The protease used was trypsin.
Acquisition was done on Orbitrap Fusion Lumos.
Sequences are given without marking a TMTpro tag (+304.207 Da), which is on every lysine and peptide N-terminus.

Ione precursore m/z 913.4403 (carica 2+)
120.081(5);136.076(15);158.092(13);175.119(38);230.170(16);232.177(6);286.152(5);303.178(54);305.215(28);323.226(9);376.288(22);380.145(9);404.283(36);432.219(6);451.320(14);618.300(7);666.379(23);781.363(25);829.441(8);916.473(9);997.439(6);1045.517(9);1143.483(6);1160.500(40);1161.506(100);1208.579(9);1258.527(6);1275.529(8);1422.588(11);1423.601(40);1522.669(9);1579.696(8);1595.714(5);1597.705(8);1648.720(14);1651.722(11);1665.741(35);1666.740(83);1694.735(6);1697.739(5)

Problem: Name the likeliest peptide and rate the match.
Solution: VFDYSEYWEGAR - secure, 99%

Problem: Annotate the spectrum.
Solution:
175.119 y1
303.178 y3
432.219 y4
618.300 y5
781.363 y6
997.439 y8
1160.500 y9
1275.529 y10
1422.588 y11
404.283 b1
666.379 b3
829.441 b4
916.473 b5
1045.517 b6
1208.579 b7
158.092 y1-NH3
286.152 y3-NH3
1143.483 y9-NH3
376.288 a1
380.145 YSE internal
120.081 immonium F
136.076 immonium Y
305.215 cleaved tag

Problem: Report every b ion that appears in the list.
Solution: b1, b3, b4, b5, b6 and b7.

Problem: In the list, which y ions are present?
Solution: y1, y3, y4, y5, y6, y8, y9, y10 and y11.